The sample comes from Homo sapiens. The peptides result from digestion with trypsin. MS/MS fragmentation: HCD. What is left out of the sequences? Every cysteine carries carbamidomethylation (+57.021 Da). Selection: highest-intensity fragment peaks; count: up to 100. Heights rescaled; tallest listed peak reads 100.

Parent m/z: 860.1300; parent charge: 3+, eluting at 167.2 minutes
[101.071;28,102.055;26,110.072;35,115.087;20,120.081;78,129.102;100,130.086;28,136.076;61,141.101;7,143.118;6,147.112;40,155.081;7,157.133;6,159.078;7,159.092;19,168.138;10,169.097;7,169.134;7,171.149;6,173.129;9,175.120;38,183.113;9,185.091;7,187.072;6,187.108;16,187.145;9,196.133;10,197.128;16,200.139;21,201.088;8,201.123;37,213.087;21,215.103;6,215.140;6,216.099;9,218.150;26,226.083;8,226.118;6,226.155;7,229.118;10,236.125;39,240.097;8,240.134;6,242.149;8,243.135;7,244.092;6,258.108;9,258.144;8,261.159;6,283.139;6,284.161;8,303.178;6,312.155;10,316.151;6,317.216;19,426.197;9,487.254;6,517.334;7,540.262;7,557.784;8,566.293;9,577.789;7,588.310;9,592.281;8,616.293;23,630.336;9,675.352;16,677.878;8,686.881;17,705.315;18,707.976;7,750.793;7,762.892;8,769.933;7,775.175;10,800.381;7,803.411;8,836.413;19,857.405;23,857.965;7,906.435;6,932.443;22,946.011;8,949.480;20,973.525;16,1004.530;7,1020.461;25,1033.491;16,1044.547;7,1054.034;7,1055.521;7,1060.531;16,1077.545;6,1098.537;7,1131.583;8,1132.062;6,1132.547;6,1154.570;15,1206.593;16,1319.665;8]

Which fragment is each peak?
147.112 = y1 +K; 218.150 = y2 +A; 317.216 = y3 +V; 836.413 = y7; 1077.545 = y9 +QL; 1206.593 = y10 +E; 1319.665 = y11 +L; 675.352 = b5; 803.411 = b6 +Q; 932.443 = b7 +E; 1060.531 = b8 +K; 1131.583 = b9 +A; 566.293 = b9^2; 630.336 = b10^2 +K; 686.881 = b11^2 +L; 129.102 = y1-H2O; 130.086 = y1-NH3; 200.139 = y2-H2O; 201.123 = y2-NH3; 557.784 = b9-NH3^2; 677.878 = b11-H2O^2; 102.055 = a1; 101.071 = imm Q; 120.081 = imm F

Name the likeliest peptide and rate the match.
ERFIEQEKAKLEQLFQDEVAK
Match probability: 0.90

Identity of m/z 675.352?
m/z 675.352, ion b5, the first 5 residues (ERFIE), charge 1+.

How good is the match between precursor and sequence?
theoretical_mz=860.1219; error=+9.4 ppm.